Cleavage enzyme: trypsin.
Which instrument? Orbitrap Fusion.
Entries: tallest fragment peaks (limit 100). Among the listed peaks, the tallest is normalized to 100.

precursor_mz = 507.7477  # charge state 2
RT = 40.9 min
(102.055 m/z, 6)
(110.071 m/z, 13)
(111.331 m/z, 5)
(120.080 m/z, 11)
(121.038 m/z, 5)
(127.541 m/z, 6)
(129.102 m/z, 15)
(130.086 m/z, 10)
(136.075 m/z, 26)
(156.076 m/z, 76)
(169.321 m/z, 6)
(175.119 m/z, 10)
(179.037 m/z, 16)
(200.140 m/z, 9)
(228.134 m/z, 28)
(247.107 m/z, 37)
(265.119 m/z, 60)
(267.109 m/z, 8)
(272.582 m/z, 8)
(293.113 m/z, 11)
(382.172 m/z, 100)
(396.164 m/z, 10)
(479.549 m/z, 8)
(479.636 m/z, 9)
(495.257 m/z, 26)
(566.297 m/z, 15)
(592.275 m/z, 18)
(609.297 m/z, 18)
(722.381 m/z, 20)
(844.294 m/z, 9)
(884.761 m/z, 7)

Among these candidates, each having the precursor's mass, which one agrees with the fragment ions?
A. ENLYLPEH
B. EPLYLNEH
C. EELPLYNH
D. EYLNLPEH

D fits best. The matched b and y ions number 3 for A, 1 for B, 1 for C and 6 for D.

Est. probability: 0.99
Matched peaks:
156.076	y1
382.172	y3
495.257	y4
609.297	y5
722.381	y6
293.113	b2
267.109	y2-H2O
592.275	y5-NH3
102.055	a1
265.119	a2
200.140	int LN-CO
228.134	int LN
110.071	H immonium
136.075	Y immonium